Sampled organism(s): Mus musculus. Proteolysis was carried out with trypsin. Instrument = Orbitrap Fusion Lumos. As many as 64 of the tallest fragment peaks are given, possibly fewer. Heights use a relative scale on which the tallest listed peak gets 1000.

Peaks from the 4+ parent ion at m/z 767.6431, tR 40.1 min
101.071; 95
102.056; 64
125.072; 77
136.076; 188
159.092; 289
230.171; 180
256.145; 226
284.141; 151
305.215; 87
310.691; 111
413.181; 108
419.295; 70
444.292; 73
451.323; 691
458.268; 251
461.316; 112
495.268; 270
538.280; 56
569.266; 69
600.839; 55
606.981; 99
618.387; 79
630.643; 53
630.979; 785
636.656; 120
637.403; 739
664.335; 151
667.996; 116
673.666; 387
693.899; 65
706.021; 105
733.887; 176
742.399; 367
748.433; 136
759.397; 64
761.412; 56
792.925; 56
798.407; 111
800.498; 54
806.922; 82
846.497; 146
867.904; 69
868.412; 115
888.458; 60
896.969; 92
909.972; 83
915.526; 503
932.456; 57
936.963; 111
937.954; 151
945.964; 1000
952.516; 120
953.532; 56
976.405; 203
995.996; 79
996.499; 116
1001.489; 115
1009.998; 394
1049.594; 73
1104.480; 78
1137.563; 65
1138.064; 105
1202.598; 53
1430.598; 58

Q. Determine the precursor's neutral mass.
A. 3066.543 Da = 4 × (m/z − 1.00728).

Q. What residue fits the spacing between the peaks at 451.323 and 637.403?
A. A gap of 186.080 fits tryptophan (W), residue mass 186.079.

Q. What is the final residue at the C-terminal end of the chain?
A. It is lysine (K).

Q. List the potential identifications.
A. [TMTpro]-RPLEDERPADEYDQPWEWK[TMTpro], probability 0.99

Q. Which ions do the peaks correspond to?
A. 451.323 is y1 | 637.403 is y2 | 952.516 is y4 | 461.316 is b1 | 800.498 is b4 | 915.526 is b5 | 458.268 is b5²⁺ | 600.839 is b7²⁺ | 742.399 is b10²⁺ | 495.268 is b10³⁺ | 806.922 is b11²⁺ | 538.280 is b11³⁺ | 888.458 is b12²⁺ | 945.964 is b13²⁺ | 630.979 is b13³⁺ | 1009.998 is b14²⁺ | 673.666 is b14³⁺ | 706.021 is b15³⁺ | 310.691 is y2-NH3²⁺ | 748.433 is y3-H2O | 733.887 is b10-NH3²⁺ | 798.407 is b11-NH3²⁺ | 936.963 is b13-H2O²⁺ | 1001.489 is b14-NH3²⁺ | 256.145 is PW-CO internal | 284.141 is PW internal | 413.181 is PWE internal | 101.071 is imm Q | 102.056 is imm E | 136.076 is imm Y | 159.092 is imm W | 305.215 is whole tag

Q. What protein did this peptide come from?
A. SH2 domain-containing adapter protein D (Shd, O88834), residues 160 to 178.

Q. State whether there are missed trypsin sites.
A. No, none.

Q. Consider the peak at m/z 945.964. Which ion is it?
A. m/z 945.964 is assigned as b13²⁺, that is, the first 13 residues (RPLEDERPADEYD), charge 2+.